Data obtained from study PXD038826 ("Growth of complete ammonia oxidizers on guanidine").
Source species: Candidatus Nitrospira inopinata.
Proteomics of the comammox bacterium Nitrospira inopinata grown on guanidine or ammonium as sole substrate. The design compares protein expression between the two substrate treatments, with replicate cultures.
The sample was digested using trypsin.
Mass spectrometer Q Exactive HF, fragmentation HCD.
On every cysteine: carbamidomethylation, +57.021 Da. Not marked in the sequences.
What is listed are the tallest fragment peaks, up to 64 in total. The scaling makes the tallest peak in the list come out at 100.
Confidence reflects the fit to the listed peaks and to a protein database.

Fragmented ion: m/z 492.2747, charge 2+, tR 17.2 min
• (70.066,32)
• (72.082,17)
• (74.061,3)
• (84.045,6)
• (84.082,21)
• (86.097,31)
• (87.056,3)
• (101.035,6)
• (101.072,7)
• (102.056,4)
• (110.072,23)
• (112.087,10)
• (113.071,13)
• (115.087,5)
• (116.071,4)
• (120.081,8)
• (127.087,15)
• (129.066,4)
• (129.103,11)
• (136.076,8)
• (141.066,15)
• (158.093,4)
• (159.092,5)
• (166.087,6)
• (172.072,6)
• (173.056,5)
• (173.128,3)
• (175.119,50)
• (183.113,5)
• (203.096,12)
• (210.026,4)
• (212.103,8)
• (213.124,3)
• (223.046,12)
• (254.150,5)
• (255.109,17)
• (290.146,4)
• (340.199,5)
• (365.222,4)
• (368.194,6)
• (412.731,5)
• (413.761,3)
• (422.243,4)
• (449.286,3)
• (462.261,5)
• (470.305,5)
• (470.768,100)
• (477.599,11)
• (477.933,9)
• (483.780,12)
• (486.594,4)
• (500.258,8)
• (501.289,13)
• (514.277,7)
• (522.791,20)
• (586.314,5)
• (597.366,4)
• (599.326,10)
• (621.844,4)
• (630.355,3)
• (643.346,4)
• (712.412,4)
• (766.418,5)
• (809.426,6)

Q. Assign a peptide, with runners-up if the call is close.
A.
1) (carb)-PNIVARDR, good, 90%

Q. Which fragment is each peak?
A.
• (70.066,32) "imm. P"
• (72.082,17) "imm. V"
• (74.061,3) "?"
• (84.045,6) "?"
• (84.082,21) "?"
• (86.097,31) "imm. L/I"
• (87.056,3) "imm. N"
• (101.035,6) "?"
• (101.072,7) "?"
• (102.056,4) "?"
• (110.072,23) "?"
• (112.087,10) "imm. R-NH3"
• (113.071,13) "a1"
• (115.087,5) "?"
• (116.071,4) "?"
• (120.081,8) "?"
• (127.087,15) "?"
• (129.066,4) "?"
• (129.103,11) "?"
• (136.076,8) "?"
• (141.066,15) "b1"
• (158.093,4) "y1-NH3"
• (159.092,5) "?"
• (166.087,6) "?"
• (172.072,6) "?"
• (173.056,5) "?"
• (173.128,3) "?"
• (175.119,50) "y1"
• (183.113,5) "?"
• (203.096,12) "?"
• (210.026,4) "?"
• (212.103,8) "?"
• (213.124,3) "?"
• (223.046,12) "?"
• (254.150,5) "?"
• (255.109,17) "b2"
• (290.146,4) "y2"
• (340.199,5) "a3"
• (365.222,4) "y6^2"
• (368.194,6) "b3"
• (412.731,5) "?"
• (413.761,3) "?"
• (422.243,4) "y7^2"
• (449.286,3) "?"
• (462.261,5) "?"
• (470.305,5) "?"
• (470.768,100) "?"
• (477.599,11) "?"
• (477.933,9) "?"
• (483.780,12) "?"
• (486.594,4) "?"
• (500.258,8) "y4-NH3"
• (501.289,13) "?"
• (514.277,7) "?"
• (522.791,20) "?"
• (586.314,5) "?"
• (597.366,4) "?"
• (599.326,10) "y5-NH3"
• (621.844,4) "?"
• (630.355,3) "?"
• (643.346,4) "?"
• (712.412,4) "y6-NH3"
• (766.418,5) "?"
• (809.426,6) "b7"

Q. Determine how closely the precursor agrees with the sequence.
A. m/z calculated: 492.2727. Resulting error: +4.1 ppm.